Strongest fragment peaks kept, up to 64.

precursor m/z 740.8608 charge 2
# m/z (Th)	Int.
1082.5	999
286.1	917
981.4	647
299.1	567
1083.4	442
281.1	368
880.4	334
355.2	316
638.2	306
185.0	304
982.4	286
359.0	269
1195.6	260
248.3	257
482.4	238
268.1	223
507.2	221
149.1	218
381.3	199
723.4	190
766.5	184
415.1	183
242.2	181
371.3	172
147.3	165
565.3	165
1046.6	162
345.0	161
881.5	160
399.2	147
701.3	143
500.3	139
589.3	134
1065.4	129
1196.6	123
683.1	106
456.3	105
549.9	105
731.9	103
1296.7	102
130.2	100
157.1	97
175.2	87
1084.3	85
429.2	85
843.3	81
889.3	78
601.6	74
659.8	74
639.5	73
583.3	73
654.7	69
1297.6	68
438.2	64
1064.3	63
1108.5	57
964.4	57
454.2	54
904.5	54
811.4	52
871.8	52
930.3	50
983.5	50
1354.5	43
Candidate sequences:
- [Delta:H(2)C(2)]-TGTLTTNQMC[Carbamidomethyl]VTK, probability 85%
Monoisotopic mass: 1479.7062 Da; Precursor mass error: +0.6 ppm; Explained intensity: 63%; Bond coverage: 10 of 12; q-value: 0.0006; Neutral mass: 1479.707 Da; Order not fixed by the main ion series: T1-G2, C10-V11
Explained peaks: y1-NH3 at 130.2; y1 at 147.3; a2 at 157.1; b2 at 185.0; y2 at 248.3; b3-H2O at 268.1; b3 at 286.1; a4 at 371.3; b4-H2O at 381.3; b4 at 399.2; b5-H2O or y8-H2O^2+ at 482.4; b5 at 500.3; y4 at 507.2; b6-H2O at 583.3; y5 at 638.2; p-H2O^2+ at 731.9; y6 at 766.5; b8 at 843.3; y7 at 880.4; y7 isotope at 881.5; y8-NH3 at 964.4; y8 at 981.4; y8 isotope at 982.4; y9-H2O at 1064.3; y9-NH3 at 1065.4; y9 at 1082.5; y9 isotope at 1083.4; y10 at 1195.6; y10 isotope at 1196.6; y11 at 1296.7; y11 isotope at 1297.6

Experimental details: Biological source: Danio rerio. The study characterises extracellular vesicles (exosomes) in zebrafish using CD63-pHluorin as a marker. EVs from cultured zebrafish fibroblasts were profiled first. Then EVs from dissociated 3 dpf embryos expressing CD63-pHluorin in the yolk syncytial layer were enriched by GFP-trap and compared with a background pull-down from non-expressing control embryos. Sample conditions: material: extracellular vesicles. Peptides were generated by digestion with trypsin. Data were collected with HCD fragmentation on LTQ Orbitrap. Fragment tolerance: 0.5 m/z.